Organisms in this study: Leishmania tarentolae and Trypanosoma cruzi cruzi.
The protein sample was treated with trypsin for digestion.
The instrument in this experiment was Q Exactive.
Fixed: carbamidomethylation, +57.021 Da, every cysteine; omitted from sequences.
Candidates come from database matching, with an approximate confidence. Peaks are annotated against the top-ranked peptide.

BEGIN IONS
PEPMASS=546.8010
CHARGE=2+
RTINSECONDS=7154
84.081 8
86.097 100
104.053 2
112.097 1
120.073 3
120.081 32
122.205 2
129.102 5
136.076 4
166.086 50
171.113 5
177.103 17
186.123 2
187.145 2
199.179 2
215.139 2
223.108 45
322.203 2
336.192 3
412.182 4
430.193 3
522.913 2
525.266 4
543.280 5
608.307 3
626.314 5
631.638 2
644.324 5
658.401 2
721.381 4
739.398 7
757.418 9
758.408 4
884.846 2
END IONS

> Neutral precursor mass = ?
Take the m/z, subtract 1.00728, multiply what remains by 2, and you get 1091.587 Da.

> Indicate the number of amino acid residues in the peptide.
It contains 10 residues.

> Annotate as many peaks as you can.
y1+ +F 166.086 | y2+ +G 223.108 | y3+ +I 336.192 | b4+ 430.193 | b5+ +I 543.280 | b6+ +T 644.324 | b4-H2O+ 412.182 | b5-H2O+ 525.266 | b6-H2O+ 626.314 | b7-H2O+ 739.398 | int(IG) 171.113 | int(GK) 186.123 | int(IT-CO) 187.145 | int(IT) 215.139 | Imm-K-NH3 84.081 | Imm-L/I 86.097 | Imm-F 120.081

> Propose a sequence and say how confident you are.
EGKDITLIGF
Probability correct: 99%

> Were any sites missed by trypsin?
1 found, after K3.

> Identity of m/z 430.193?
What appears at m/z 430.193 is b4+, namely the first 4 residues (EGKD), charge 1+.

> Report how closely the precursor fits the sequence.
Referenced to the computed m/z of 546.8004, the error is +1.1 ppm.